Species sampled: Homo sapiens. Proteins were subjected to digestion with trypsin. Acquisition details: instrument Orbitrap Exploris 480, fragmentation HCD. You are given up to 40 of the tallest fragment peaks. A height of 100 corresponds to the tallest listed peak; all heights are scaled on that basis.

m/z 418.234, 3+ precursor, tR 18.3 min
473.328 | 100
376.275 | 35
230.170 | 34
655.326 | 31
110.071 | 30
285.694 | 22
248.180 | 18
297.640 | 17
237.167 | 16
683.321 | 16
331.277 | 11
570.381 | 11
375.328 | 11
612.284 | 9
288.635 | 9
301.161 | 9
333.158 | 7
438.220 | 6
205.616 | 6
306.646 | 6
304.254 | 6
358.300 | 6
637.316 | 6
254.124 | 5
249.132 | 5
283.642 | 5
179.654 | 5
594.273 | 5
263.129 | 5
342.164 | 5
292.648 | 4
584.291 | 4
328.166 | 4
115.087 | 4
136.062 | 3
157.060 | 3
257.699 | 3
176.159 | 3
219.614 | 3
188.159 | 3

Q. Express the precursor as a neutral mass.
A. Computed: 1251.680 Da. Method: (m/z − 1.00728) × 3.

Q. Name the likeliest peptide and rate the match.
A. GSRHSSAPPK[+229.1629] (prob. 90%)

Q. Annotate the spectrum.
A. y2 (473.328), y1 (376.275), tag ion (230.170), a7 (655.326), Imm-H (110.071), y3(2+) (285.694), b6-H2O(2+) (297.640), y2(2+) (237.167), b7 (683.321), y3 (570.381), b6 (612.284), b3 (301.161), b7-H2O(2+) (333.158), b4 (438.220), b6(2+) (306.646), b5-H2O(2+) (254.124), b6-H2O (594.273), b5(2+) (263.129), b7(2+) (342.164), a6 (584.291), b4(2+) (219.614)

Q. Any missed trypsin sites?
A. Yes; the enzyme missed 1, after R3.

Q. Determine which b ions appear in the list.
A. b3, b4, b5, b6 and b7.

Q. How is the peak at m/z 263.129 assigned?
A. The peak at m/z 263.129 is the ion b5(2+), which here means the first 5 residues (GSRHS), charge 2+.